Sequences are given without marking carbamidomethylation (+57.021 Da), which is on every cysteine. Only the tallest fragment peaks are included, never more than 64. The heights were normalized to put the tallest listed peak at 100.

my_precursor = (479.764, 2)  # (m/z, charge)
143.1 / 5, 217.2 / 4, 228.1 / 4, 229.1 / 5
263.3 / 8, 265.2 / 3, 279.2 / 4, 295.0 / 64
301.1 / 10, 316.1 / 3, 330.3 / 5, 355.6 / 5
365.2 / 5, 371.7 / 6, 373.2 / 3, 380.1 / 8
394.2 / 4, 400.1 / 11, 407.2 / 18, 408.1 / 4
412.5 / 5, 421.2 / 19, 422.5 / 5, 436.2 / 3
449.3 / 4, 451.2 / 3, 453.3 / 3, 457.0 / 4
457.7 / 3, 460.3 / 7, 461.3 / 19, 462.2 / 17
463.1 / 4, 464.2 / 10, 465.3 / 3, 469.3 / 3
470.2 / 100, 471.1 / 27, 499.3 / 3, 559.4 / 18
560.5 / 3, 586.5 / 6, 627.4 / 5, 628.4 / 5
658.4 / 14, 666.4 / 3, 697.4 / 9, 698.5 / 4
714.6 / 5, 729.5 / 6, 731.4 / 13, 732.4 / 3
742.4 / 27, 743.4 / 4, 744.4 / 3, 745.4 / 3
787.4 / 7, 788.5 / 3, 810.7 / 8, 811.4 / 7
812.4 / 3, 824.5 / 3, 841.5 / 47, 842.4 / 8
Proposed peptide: NGEVVDKVV (almost certain, 98%)
Mods: none
Molecular formula: C41H71N11O15
Explained intensity: 29%
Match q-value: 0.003
Source protein: Thioredoxin (HNR31_000484, A0A7V9Z462)
Taxon: Thermaerobacillus caldiproteolyticus
Observed mass: 957.513 Da
Peptide ends: one end was not made by the enzyme
Assigned peaks:
143.1 / 5 [unassigned], 217.2 / 4 [y2], 228.1 / 4 [unassigned], 229.1 / 5 [unassigned]
263.3 / 8 [unassigned], 265.2 / 3 [unassigned], 279.2 / 4 [unassigned], 295.0 / 64 [unassigned]
301.1 / 10 [b3], 316.1 / 3 [unassigned], 330.3 / 5 [unassigned], 355.6 / 5 [unassigned]
365.2 / 5 [unassigned], 371.7 / 6 [unassigned], 373.2 / 3 [unassigned], 380.1 / 8 [unassigned]
394.2 / 4 [unassigned], 400.1 / 11 [b4], 407.2 / 18 [unassigned], 408.1 / 4 [unassigned]
412.5 / 5 [unassigned], 421.2 / 19 [b8²⁺], 422.5 / 5 [unassigned], 436.2 / 3 [unassigned]
449.3 / 4 [unassigned], 451.2 / 3 [unassigned], 453.3 / 3 [unassigned], 457.0 / 4 [unassigned]
457.7 / 3 [unassigned], 460.3 / 7 [y4], 461.3 / 19 [unassigned], 462.2 / 17 [unassigned]
463.1 / 4 [unassigned], 464.2 / 10 [unassigned], 465.3 / 3 [unassigned], 469.3 / 3 [unassigned]
470.2 / 100 [unassigned], 471.1 / 27 [unassigned], 499.3 / 3 [b5], 559.4 / 18 [y5]
560.5 / 3 [y5 iso1], 586.5 / 6 [unassigned], 627.4 / 5 [unassigned], 628.4 / 5 [unassigned]
658.4 / 14 [y6], 666.4 / 3 [unassigned], 697.4 / 9 [unassigned], 698.5 / 4 [unassigned]
714.6 / 5 [unassigned], 729.5 / 6 [unassigned], 731.4 / 13 [unassigned], 732.4 / 3 [unassigned]
742.4 / 27 [b7], 743.4 / 4 [b7 iso1], 744.4 / 3 [unassigned], 745.4 / 3 [unassigned]
787.4 / 7 [y7], 788.5 / 3 [y7 iso1], 810.7 / 8 [unassigned], 811.4 / 7 [unassigned]
812.4 / 3 [unassigned], 824.5 / 3 [b8-NH3], 841.5 / 47 [b8], 842.4 / 8 [b8 iso1]

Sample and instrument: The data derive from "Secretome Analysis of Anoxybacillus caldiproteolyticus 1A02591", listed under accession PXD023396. The sample originates from Thermaerobacillus caldiproteolyticus. The protein sample was treated with trypsin for digestion. Mass spectrometer LTQ Orbitrap Elite, fragmentation CID. Fragment m/z values are accurate only to about 0.5.